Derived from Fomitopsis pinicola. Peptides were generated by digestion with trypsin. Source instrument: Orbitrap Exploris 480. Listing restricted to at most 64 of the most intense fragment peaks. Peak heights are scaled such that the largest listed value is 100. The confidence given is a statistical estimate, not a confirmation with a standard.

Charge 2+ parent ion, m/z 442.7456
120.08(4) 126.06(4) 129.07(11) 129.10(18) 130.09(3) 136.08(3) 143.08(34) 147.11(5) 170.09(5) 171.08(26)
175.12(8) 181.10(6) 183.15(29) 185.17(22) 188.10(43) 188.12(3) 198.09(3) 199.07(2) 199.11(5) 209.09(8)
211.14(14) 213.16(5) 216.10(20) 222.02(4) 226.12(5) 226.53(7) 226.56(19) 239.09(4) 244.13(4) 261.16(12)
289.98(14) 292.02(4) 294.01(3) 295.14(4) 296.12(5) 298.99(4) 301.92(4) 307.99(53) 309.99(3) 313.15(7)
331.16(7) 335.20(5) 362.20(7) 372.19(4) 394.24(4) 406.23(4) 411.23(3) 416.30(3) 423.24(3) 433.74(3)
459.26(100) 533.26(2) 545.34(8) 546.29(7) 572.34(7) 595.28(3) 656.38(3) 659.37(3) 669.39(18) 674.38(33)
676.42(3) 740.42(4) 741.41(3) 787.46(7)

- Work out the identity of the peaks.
  129.10: y1-H2O, 130.09: y1-NH3, 147.11: y1, 188.10: a2, 198.09: b2-H2O, 199.07: b2-NH3, 216.10: b2, 244.13: y2-NH3, 261.16: y2, 295.14: b3-H2O, 296.12: b3-NH3, 313.15: b3, 335.20: y6++, 362.20: y3, 433.74: prec-H2O++, 459.26: y4, 572.34: y5, 669.39: y6

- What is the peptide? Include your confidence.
  NTPIPTNK [0.99]